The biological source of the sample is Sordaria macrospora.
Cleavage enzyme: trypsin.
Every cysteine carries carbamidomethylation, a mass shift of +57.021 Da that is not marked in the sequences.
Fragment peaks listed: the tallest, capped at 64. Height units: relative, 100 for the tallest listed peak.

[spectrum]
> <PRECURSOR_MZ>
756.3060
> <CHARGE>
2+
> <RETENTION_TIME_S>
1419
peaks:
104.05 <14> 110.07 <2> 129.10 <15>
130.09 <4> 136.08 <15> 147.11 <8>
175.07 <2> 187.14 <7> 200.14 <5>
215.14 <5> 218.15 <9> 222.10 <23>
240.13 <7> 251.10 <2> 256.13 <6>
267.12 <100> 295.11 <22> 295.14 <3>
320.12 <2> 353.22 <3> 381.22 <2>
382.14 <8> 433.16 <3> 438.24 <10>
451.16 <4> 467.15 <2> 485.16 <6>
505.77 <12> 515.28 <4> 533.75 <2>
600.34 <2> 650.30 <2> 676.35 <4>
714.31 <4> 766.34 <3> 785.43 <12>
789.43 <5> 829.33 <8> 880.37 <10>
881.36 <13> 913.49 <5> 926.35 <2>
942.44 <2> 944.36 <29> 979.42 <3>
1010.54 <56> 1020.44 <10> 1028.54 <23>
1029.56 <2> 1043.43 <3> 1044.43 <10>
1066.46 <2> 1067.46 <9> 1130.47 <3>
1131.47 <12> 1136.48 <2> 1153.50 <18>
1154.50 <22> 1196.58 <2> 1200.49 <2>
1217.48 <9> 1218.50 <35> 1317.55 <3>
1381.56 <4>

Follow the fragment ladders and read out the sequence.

Precursor m/z = 756.3060, charge = 2+, neutral mass = 1510.597 Da.

y ladder from the C-terminus, baseline water + proton = 19.018:
y1 147.11: +128.09 = K
y2 218.15: +71.04 = A
y3 381.22: +163.07 = Y
y4 438.24: +57.02 = G
y6 714.31: +276.07 = a gap that may be E + M(+15.99) (this step gives no order)
y7 829.33: +115.02 = D
y8 944.36: +115.03 = D
y9 1043.43: +99.07 = V
y10 1130.47: +87.04 = S
y11 1217.48: +87.01 = S
Final y -> MH+: 294.12 = possibly F + F

b ions, from the N-terminus, starting at a proton (1.007):
b2 295.11: +294.10 = a gap that may be F + M(+15.99), or M + Y (this step gives no order)
b3 382.14: +87.03 = S

Putting the steps together: (294.10 Da)SSVDD(276.07 Da)GYAK. This is not a full sequence.

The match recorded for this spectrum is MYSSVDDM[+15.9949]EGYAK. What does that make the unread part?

MY weighs 294.104, for the gap of 294.10.
M[+15.9949]E weighs 276.078, for the gap of 276.07.
The peptide's calculated mass is 1510.596 Da.

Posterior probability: 99%
Interpreted peaks: imm M (104.05); y1-H2O (129.10); y1-NH3 (130.09); imm Y (136.08); y1 (147.11); int. SS (175.07); y2-H2O (200.14); y2 (218.15); int. YS (251.10); a2 (267.12); b2 (295.11); y3 (381.22); b3 (382.14); y4 (438.24); b4-H2O (451.16); y6 (714.31); y7 (829.33); y8-H2O (926.35); y8 (944.36); y9 (1043.43); y10-CH4SO (1066.46); y10 (1130.47); y11-CH4SO (1153.50); y11-CH4SO isotope (1154.50); y11-NH3 (1200.49); y11 (1217.48)